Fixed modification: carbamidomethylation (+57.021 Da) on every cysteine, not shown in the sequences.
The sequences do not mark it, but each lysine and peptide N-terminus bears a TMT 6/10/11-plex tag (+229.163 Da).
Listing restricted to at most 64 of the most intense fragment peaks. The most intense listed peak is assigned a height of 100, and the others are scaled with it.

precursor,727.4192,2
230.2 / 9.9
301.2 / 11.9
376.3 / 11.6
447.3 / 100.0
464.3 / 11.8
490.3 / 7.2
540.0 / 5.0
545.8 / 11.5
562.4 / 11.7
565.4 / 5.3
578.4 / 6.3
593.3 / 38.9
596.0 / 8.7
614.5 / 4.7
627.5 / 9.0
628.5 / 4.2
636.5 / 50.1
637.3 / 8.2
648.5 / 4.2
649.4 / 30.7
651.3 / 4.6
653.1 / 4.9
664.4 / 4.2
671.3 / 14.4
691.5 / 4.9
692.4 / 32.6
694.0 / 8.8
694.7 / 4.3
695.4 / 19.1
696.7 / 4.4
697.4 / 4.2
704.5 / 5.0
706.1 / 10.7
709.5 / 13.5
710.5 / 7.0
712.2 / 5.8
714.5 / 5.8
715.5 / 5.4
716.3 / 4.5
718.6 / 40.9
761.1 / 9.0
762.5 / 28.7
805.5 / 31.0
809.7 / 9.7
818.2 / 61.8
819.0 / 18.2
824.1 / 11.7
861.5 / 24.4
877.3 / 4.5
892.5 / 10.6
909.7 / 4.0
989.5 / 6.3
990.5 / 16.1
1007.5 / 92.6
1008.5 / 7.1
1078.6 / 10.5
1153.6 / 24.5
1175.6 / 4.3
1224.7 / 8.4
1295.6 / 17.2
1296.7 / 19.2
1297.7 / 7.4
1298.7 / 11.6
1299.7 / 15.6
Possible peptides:
- AYEVLSDAK (99%)
Elemental formula: C60[13C]8H110N12[15N]2O20 | Precursor mass error: +0.6 ppm | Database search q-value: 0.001 | Order not shown by the fragments: none
Matched peaks: {"376.3": "y1 +K", "447.3": "y2 +A", "562.4": "y3 +D", "649.4": "y4 +S", "762.5": "y5 +L", "861.5": "y6 +V", "990.5": "y7 +E", "1153.6": "y8 +Y", "301.2": "b1 +A", "464.3": "b2 +Y", "593.3": "b3 +E", "692.4": "b4 +V", "805.5": "b5 +L", "892.5": "b6 +S", "1007.5": "b7 +D", "1078.6": "b8 +A", "989.5": "b7-H2O", "565.4": "a3", "664.4": "a4", "718.6": "precursor-H2O^2+", "1008.5": "b7 iso1"}

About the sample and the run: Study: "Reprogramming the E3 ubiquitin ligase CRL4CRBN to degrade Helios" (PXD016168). The sample was prepared from Homo sapiens. The sample: run type: fraction series; strain: Jurkat; material: cells; health: T-cell acute lymphoblastic leukemia cell line; time: 4 hours; tmt channels: vehicle (DMSO) x3, ALV1 1 µM, ALV2 1 µM; fraction: 4. The digestion used trypsin. Run on Orbitrap Fusion Lumos, fragmented with CID. The fragment scans are low resolution (about ±0.5 m/z).